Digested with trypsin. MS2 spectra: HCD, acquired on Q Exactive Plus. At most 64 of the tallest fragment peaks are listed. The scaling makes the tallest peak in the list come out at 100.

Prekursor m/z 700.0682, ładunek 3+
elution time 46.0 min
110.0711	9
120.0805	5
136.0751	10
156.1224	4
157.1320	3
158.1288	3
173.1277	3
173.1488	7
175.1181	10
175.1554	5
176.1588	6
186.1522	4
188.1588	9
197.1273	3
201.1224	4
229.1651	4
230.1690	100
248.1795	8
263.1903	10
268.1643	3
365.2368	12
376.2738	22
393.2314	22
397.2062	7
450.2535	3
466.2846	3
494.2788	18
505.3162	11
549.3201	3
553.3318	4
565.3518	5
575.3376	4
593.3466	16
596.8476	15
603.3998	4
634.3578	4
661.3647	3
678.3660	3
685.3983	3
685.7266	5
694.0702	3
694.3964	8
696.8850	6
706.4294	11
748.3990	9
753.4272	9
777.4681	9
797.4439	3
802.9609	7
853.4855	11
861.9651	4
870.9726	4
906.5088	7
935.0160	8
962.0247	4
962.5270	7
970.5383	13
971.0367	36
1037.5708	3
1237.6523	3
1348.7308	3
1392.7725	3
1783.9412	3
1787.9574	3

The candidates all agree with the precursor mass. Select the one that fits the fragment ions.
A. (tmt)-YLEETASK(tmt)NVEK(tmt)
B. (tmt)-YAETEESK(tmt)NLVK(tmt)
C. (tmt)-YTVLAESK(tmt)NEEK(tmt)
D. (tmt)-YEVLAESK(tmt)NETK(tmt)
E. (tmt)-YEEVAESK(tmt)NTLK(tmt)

C

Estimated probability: 99%
Peak identities: 376.2738 = y1, 505.3162 = y2, 634.3578 = y3, 748.3990 = y4, 553.3318 = y5(2+), 596.8476 = y6(2+), 661.3647 = y7(2+), 1392.7725 = y8, 696.8850 = y8(2+), 753.4272 = y9(2+), 802.9609 = y10(2+), 853.4855 = y11(2+), 393.2314 = b1, 494.2788 = b2, 593.3466 = b3, 706.4294 = b4, 777.4681 = b5, 906.5088 = b6, 797.4439 = b10(2+), 861.9651 = b11(2+), 575.3376 = b3-H2O, 365.2368 = a1, 466.2846 = a2, 565.3518 = a3, 694.0702 = precursor-H2O(3+), 694.3964 = precursor-NH3(3+), 173.1277 = int. TV-CO, 201.1224 = int. TV, 136.0751 = Imm-Y, 230.1690 = whole tag